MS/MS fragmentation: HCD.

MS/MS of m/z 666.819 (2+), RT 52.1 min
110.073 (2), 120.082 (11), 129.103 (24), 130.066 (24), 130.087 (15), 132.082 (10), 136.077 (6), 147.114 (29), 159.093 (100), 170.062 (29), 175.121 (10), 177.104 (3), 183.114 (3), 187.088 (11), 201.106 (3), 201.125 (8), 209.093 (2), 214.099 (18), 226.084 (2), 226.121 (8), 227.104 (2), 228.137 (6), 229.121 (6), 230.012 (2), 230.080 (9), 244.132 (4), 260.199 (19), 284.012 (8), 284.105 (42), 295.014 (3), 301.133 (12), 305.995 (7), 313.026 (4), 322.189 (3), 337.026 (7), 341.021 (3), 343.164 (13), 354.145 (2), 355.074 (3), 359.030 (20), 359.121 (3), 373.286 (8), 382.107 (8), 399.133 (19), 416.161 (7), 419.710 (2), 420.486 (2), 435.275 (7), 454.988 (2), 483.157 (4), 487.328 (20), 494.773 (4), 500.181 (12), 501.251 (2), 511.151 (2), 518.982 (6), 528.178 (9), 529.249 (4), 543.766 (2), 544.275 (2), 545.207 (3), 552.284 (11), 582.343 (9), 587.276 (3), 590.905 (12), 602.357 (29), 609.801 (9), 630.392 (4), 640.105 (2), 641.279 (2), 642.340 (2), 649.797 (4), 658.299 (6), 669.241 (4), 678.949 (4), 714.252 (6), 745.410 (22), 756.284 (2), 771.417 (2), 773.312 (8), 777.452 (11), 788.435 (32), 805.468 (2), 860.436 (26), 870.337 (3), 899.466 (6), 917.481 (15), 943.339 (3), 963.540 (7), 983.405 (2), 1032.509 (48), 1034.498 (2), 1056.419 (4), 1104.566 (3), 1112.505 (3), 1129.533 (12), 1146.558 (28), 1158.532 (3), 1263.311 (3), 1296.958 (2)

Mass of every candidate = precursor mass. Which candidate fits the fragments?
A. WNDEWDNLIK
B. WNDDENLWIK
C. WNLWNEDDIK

Final answer: A, WNDEWDNLIK.

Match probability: 99%
Assigned peaks:
159.093 → W immonium
1032.509 → y8
284.105 → b2-NH3
788.435 → y6
602.357 → y5
147.114 → y1
1146.558 → y9
129.103 → y1-H2O
487.328 → y4
260.199 → y2
399.133 → b3-NH3
917.481 → y7
130.087 → y1-NH3
343.164 → int. DNL
301.133 → b2
1129.533 → y9-NH3
230.080 → int. ND
528.178 → b4-NH3
373.286 → y3
416.161 → b3
899.466 → y7-H2O
714.252 → b5-NH3
228.137 → int. NL
658.299 → prec-NH3^2
1056.419 → b8-NH3
529.249 → int. WDNL
359.121 → int. NDE
943.339 → b7-NH3
545.207 → b4
771.417 → y6-NH3